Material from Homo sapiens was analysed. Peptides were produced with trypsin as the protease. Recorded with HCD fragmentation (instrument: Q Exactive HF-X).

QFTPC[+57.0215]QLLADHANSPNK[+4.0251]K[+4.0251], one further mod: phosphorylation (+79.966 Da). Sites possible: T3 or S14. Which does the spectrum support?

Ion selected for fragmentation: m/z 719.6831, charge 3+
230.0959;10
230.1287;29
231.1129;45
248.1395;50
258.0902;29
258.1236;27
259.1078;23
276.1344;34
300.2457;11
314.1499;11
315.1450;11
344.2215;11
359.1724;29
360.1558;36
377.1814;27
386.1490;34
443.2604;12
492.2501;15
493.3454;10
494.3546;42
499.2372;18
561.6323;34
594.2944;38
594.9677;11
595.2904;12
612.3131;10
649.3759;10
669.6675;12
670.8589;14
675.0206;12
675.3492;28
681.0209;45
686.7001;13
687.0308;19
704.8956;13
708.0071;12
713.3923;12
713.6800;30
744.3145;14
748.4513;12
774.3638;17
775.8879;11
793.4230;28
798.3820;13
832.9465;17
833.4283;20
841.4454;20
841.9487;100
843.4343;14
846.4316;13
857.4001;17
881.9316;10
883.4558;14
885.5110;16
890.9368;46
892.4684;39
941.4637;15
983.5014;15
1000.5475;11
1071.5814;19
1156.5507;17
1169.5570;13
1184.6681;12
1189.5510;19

The modification is located at S14, i.e. QFTPC[+57.0215]QLLADHANS[+79.9663]PNK[+4.0251]K[+4.0251]. b3 at 377.1814, y8^2 at 492.2501 and y15^2 at 890.9368 will fit S14 but will not fit T3.

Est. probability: 99%
Identified fragments: {"230.0959": "internal-PC[+57.0215]-CO", "248.1395": "a2", "258.0902": "internal-PC[+57.0215]", "258.1236": "b2-H2O", "259.1078": "b2-NH3", "276.1344": "b2", "344.2215": "internal-PNK[+4.0251]", "359.1724": "b3-H2O", "360.1558": "b3-NH3", "377.1814": "b3", "386.1490": "internal-PC[+57.0215]Q", "443.2604": "y8-H3PO4^2", "492.2501": "y8^2", "494.3546": "y4", "499.2372": "internal-PC[+57.0215]QL", "594.2944": "y15^3", "649.3759": "y12-H3PO4^2", "687.0308": "prec-H3PO4^3", "713.6800": "prec-H2O^3", "744.3145": "b6-H2O", "748.4513": "y7-H3PO4", "793.4230": "y14-H3PO4^2", "841.9487": "y15-H3PO4^2", "846.4316": "y7", "857.4001": "b7-H2O", "881.9316": "y15-H2O^2", "885.5110": "y8-H3PO4", "890.9368": "y15^2", "892.4684": "y16-H3PO4^2", "941.4637": "y16^2", "983.5014": "y8", "1000.5475": "y9-H3PO4", "1071.5814": "y10-H3PO4", "1156.5507": "b10-H2O", "1169.5570": "y10", "1184.6681": "y11-H3PO4"}